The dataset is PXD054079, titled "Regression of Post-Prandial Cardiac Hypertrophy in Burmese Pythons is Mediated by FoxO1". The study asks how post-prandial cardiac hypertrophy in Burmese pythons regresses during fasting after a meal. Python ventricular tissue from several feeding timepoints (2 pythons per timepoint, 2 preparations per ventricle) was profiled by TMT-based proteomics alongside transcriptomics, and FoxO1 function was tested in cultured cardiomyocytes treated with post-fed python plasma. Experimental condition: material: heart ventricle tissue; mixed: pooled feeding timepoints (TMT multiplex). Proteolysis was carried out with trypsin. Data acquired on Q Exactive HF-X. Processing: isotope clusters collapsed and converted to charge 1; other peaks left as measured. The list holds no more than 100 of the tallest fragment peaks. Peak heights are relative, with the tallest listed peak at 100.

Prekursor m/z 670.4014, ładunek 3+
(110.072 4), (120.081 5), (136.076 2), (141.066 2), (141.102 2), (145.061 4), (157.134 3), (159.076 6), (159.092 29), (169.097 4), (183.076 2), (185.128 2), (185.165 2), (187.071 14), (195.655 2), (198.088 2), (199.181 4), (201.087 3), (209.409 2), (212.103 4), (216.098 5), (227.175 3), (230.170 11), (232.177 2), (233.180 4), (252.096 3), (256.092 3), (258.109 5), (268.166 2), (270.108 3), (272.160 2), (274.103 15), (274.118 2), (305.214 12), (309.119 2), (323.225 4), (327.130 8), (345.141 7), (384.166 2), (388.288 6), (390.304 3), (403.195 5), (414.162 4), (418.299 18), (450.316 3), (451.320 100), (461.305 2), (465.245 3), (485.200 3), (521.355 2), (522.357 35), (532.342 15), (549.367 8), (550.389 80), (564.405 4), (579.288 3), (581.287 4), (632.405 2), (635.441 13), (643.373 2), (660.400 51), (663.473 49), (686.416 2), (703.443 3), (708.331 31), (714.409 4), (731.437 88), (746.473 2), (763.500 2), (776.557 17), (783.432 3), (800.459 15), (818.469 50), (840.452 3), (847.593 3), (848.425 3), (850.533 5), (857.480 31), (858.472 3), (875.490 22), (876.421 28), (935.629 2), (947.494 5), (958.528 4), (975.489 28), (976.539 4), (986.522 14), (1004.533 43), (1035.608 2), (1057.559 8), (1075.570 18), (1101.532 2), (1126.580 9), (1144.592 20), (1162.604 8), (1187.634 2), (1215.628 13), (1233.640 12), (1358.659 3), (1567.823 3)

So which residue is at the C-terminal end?
Lysine [K].

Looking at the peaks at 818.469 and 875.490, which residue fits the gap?
A gap of 57.021 fits glycine (G), residue mass 57.021.

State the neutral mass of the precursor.
The neutral mass is 2008.182 Da, from (m/z − 1.00728) × 3.

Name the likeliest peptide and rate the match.
[TMTpro]-INQASGEASAILVK[TMTpro] (very high)

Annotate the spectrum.
451.320 = y1, 731.437 = b4, 550.389 = y2, 660.400 = b3, 818.469 = b5, 663.473 = y3, 1004.533 = b7, 857.480 = b6-H2O, 875.490 = b6, 1144.592 = b9-H2O, 1075.570 = b8, 418.299 = b1, 776.557 = y4, 532.342 = b2, 274.103 = internal SGE, 800.459 = b5-H2O, 187.071 = internal GE, 986.522 = b7-H2O, 1215.628 = b10-H2O, 305.214 = tag ion, 1233.640 = b10, 1162.604 = b9, 1057.559 = b8-H2O, 345.141 = internal ASGE, 159.076 = internal AS, 258.109 = internal GEA, 216.098 = internal ASG, 714.409 = b4-NH3, 976.539 = a7, 199.181 = internal IL-CO, 145.061 = internal SG, 201.087 = internal EA, 390.304 = a1, 847.593 = y5, 703.443 = a4, 227.175 = internal IL, 157.134 = internal AI-CO, 256.092 = internal SGE-H2O, 858.472 = b6-NH3, 185.128 = internal AI, 272.160 = internal SAI, 643.373 = b3-NH3, 632.405 = a3, 198.088 = internal ASG-H2O, 183.076 = internal EA-H2O, 141.066 = internal AS-H2O

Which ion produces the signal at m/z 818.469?
You are looking at b5 at m/z 818.469, which corresponds to the first 5 residues (INQAS), charge 1+.

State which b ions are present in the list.
b1, b2, b3, b4, b5, b6, b7, b8, b9 and b10.